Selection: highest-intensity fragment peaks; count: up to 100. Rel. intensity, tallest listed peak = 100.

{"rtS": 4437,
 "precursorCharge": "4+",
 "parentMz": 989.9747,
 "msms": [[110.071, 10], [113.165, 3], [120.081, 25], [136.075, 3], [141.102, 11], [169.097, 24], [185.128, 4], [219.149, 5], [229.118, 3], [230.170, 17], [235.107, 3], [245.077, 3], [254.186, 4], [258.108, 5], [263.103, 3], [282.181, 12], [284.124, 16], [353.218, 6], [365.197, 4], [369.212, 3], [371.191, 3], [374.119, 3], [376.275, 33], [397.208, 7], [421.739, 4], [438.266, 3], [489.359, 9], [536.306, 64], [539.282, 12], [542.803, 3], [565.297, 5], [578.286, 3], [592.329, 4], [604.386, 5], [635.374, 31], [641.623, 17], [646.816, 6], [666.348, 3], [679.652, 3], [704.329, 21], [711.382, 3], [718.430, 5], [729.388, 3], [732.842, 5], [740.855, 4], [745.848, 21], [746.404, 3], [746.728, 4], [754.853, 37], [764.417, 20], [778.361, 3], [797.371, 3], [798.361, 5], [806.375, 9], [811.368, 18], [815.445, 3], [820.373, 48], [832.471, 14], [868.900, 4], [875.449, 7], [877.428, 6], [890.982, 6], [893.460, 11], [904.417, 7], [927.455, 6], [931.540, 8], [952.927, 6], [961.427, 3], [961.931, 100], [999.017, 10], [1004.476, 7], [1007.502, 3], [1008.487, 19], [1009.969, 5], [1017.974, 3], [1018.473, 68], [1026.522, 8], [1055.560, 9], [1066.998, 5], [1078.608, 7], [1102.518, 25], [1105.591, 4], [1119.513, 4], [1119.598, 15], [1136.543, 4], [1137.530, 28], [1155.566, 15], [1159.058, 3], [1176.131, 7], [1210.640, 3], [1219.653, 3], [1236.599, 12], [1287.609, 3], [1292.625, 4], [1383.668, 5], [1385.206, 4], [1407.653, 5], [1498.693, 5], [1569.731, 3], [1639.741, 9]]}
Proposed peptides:
  [TMT6plex]-AHC[Carbamidomethyl]LSEVEHDTMPADLPAIAADFVEDQ[Deamidated]EVC[Carbamidomethyl]K[TMT6plex]: 99%
Modified residues: a TMT 6/10/11-plex tag on the N-terminus, carbamidomethylation on C3, deamidation on Q27, carbamidomethylation on C30 and a TMT 6/10/11-plex tag on K31
Backbone bonds with an ion: 27 of 30
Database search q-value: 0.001
Species: Mus musculus
Order not shown by the fragments: A1-H2, C3-L4, S5-E6
Peak annotations:
- y1+ +K[TMT6plex], 376.28
- y2+ +C[Carbamidomethyl], 536.31
- y3+ +V, 635.37
- y4+ +E, 764.42
- y5+ +Q[Deamidated], 893.46
- y6+ +D, 1008.49
- y7+ +E, 1137.53
- y8+ +V, 1236.60
- y9+ +F, 1383.67
- y10+ +D, 1498.69
- y11+ +A, 1569.73
- y13++ +IA, 877.43
- b2+ +[TMT6plex]-AH, 438.27
- b4+ +C[Carbamidomethyl]L, 711.38
- b6+ +SE, 927.46
- b7+ +V, 1026.52
- b8+ +E, 1155.57
- b8++, 578.29
- b9+ +H, 1292.63
- b9++, 646.82
- b10+ +D, 1407.65
- b10++, 704.33
- b11++ +T, 754.85
- b12+ +M, 1639.74
- b12++, 820.37
- b13++ +P, 868.90
- b14++ +A, 904.42
- b15++ +D, 961.93
- b15+++, 641.62
- b16++ +L, 1018.47
- b17++ +P, 1067.00
- b18++ +A, 1102.52
- b19++ +I, 1159.06
- b22++ +AAD, 1287.61
- y4-H2O+, 746.40
- y5-H2O+, 875.45
- y7-H2O+, 1119.51
- b11-H2O++, 745.85
- b12-H2O++, 811.37
- b15-H2O++, 952.93
- internal PA-CO, 141.10
- internal PA, 169.10
- internal AI, 185.13
- internal EV, 229.12
- internal DF-CO, 235.11
- internal ED, 245.08
- internal AAD, 258.11
- internal DF, 263.10
- internal LPA, 282.18
- internal PAD, 284.12
- internal PAIA, 353.22
- internal IAAD, 371.19
- internal EDQ[Deamidated], 374.12
- internal PADL, 397.21
- internal PAIAAD, 539.28
- internal PADLPA, 565.30
- immonium H, 110.07
- immonium F, 120.08
- intact tag, 230.17

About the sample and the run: Source organism: Mus musculus. The sample: strain: C57BL/6N; sex: male and female mixed in TMT set. The proteins were cleaved with trypsin. Fragment spectra were generated by HCD and measured on Orbitrap Exploris 240.